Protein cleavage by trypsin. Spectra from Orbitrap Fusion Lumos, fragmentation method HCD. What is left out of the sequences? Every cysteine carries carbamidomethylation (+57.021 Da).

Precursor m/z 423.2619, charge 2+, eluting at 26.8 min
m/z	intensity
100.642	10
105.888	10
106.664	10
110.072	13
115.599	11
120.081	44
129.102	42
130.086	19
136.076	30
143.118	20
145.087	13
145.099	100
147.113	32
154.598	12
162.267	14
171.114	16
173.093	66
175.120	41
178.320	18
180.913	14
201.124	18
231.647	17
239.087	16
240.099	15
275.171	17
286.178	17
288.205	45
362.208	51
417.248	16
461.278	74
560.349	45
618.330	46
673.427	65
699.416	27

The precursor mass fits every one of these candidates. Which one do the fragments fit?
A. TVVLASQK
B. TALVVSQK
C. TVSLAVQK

B. Matched b and y ion counts: 5 for A, 9 for B and 4 for C.

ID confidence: 0.99
Peaks accounted for:
| m/z | ion |
|---|---|
| 145.099 | a2 |
| 461.278 | y4 |
| 173.093 | b2 |
| 673.427 | y6 |
| 362.208 | y3 |
| 560.349 | y5 |
| 129.102 | y1-H2O |
| 147.113 | y1 |
| 699.416 | b7 |
| 130.086 | y1-NH3 |
| 286.178 | b3 |
| 275.171 | y2 |